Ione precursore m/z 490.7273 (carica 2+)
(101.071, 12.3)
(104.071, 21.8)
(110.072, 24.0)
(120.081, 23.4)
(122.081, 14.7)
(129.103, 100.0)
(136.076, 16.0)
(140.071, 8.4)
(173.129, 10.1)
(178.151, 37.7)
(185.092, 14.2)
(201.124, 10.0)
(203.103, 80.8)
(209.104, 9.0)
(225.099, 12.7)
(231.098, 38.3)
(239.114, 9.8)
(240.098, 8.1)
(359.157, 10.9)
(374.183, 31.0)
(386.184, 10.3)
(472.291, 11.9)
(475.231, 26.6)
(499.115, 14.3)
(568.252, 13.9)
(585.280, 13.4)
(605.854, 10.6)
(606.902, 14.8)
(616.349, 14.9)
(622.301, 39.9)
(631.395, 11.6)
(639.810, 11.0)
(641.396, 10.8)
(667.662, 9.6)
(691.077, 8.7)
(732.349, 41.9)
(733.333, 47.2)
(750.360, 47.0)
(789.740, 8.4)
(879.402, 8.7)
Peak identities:
ion	m/z
y3+	374.18
y4+	475.23
y5+	622.30
y6+	750.36
y7+	879.40
b2+	231.10
b3+	359.16
y6-H2O+	732.35
y6-NH3+	733.33
a2+	203.10
internal HA	209.10
internal TH	239.11
internal FTH	386.18
imm. Q	101.07
imm. H	110.07
imm. F	120.08
Matches:
* TEQFTHAF, 99%
PTMs: none
Chemical formula: C45H61N11O14
Precursor mass error: +0.1 ppm
Matched intensity: 53%
Cleavages seen: 5 of 7
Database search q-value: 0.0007
Species: Homo sapiens
Order not shown by the fragments: H6-F8

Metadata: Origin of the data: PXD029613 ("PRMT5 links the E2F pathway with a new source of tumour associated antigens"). organism=Homo sapiens. Immunopeptidomics of HLA class I peptides from HCT116 colon cancer cells treated with the PRMT5 inhibitor T1-44 or DMSO vehicle. The aim is to find retained-intron-derived peptides presented on MHC class I after PRMT5 inhibition. No protease was added before measurement. Note that the instrument was Orbitrap Fusion Lumos.